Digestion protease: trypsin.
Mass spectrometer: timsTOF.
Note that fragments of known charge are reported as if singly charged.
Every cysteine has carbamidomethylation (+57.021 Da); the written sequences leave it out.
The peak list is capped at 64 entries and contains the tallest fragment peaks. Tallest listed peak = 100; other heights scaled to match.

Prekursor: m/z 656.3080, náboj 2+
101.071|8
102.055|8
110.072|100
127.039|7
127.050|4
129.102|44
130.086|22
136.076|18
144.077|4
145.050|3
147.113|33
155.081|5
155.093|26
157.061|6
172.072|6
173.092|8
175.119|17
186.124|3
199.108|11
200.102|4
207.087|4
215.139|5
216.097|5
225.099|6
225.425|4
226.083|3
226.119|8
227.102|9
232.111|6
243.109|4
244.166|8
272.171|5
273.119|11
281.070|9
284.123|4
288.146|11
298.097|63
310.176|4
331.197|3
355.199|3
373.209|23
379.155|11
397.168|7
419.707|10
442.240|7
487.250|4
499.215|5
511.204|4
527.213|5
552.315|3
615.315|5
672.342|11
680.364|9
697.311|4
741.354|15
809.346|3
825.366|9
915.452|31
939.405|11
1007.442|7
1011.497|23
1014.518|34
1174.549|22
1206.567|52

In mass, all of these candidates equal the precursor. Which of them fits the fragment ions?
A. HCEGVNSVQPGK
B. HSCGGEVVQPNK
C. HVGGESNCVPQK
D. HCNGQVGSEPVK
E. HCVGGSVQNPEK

The answer is E, HCVGGSVQNPEK.

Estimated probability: 0.99
Matched peaks:
y1: 147.113
y3: 373.209
y4: 487.250
y5: 615.315
y9: 915.452
y10: 1014.518
y11: 1174.549
b2: 298.097
b3: 397.168
b5: 511.204
b7: 697.311
b8: 825.366
b9: 939.405
y1-H2O: 129.102
y1-NH3: 130.086
y3-H2O: 355.199
b3-H2O: 379.155
internal PE-CO: 199.108
internal PE: 227.102
internal QN: 243.109
imm(Q): 101.071
imm(E): 102.055
imm(H): 110.072